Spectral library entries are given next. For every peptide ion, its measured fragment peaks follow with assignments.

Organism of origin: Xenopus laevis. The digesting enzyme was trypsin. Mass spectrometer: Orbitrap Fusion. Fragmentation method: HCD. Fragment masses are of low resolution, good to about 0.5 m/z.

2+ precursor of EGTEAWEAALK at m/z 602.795
129.0;919 (y1-H2O)
130.1;716
136.0;858
147.1;789 (y1)
159.1;694
187.0;483 (b2)
213.1;466
244.1;519
258.1;473
260.1;487 (y2 or a3)
270.1;514 (b3-H2O)
292.1;428
331.0;436 (y3)
341.2;979
342.1;343
343.2;528
381.1;753
387.1;362
402.3;502 (y4)
452.1;470
453.0;248
470.2;330
490.1;245
496.5;263
529.2;402
531.4;595 (y5)
545.3;320
551.3;514
552.7;283
580.2;314
643.3;320
655.3;368
658.2;512
679.3;487
717.3;998 (y6)
718.3;536 (y6 isotope)
736.5;321
788.3;999 (y7)
789.3;584 (y7 isotope)
799.3;382
801.5;359
805.4;294
826.4;236
827.4;210
865.4;440
891.7;344
903.2;164
914.5;411
917.5;321 (y8)
918.4;348
927.8;171
991.5;188
1012.4;101
1019.5;111
1030.4;105 (a10)
1031.3;143
1040.3;141 (b10-H2O)
1076.5;123
1106.7;119
1113.5;50
1140.4;68
1145.7;51
1153.4;67
1159.7;129
Estimated probability: 99%